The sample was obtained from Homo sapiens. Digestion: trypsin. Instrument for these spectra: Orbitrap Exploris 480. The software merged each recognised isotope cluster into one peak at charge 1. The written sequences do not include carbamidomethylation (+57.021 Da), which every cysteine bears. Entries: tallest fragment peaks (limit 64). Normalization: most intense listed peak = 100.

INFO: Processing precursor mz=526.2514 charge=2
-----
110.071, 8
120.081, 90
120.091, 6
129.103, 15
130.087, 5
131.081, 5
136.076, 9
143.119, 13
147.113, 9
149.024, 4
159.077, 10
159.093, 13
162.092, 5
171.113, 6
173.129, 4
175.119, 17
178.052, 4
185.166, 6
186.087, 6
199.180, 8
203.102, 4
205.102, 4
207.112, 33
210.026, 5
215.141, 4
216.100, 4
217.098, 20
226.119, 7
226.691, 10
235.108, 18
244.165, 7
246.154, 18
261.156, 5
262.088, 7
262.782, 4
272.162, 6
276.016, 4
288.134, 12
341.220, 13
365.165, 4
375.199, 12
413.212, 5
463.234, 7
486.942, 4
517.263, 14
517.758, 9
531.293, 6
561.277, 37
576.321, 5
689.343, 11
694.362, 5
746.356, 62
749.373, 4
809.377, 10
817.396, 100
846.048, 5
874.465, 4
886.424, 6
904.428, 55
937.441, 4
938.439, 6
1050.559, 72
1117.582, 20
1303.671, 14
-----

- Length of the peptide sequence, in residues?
  It has 9 residues.

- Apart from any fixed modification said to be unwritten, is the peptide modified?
  No.

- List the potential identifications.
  {"FSAGQWEAR": 0.99}

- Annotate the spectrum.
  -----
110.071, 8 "?"
120.081, 90 "immonium F"
120.091, 6 "?"
129.103, 15 "?"
130.087, 5 "?"
131.081, 5 "internal SA-CO"
136.076, 9 "?"
143.119, 13 "?"
147.113, 9 "?"
149.024, 4 "?"
159.077, 10 "internal SA"
159.093, 13 "immonium W"
162.092, 5 "?"
171.113, 6 "?"
173.129, 4 "?"
175.119, 17 "y1"
178.052, 4 "?"
185.166, 6 "?"
186.087, 6 "internal GQ"
199.180, 8 "?"
203.102, 4 "?"
205.102, 4 "?"
207.112, 33 "a2"
210.026, 5 "?"
215.141, 4 "?"
216.100, 4 "internal SAG"
217.098, 20 "b2-H2O"
226.119, 7 "?"
226.691, 10 "?"
235.108, 18 "b2"
244.165, 7 "?"
246.154, 18 "y2"
261.156, 5 "?"
262.088, 7 "?"
262.782, 4 "?"
272.162, 6 "?"
276.016, 4 "?"
288.134, 12 "b3-H2O"
341.220, 13 "?"
365.165, 4 "?"
375.199, 12 "y3"
413.212, 5 "?"
463.234, 7 "?"
486.942, 4 "?"
517.263, 14 "?"
517.758, 9 "?"
531.293, 6 "?"
561.277, 37 "y4"
576.321, 5 "?"
689.343, 11 "y5"
694.362, 5 "?"
746.356, 62 "y6"
749.373, 4 "?"
809.377, 10 "?"
817.396, 100 "y7"
846.048, 5 "?"
874.465, 4 "?"
886.424, 6 "y8-H2O"
904.428, 55 "y8"
937.441, 4 "?"
938.439, 6 "?"
1050.559, 72 "?"
1117.582, 20 "?"
1303.671, 14 "?"
-----

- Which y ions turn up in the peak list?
  y1, y2, y3, y4, y5, y6, y7 and y8.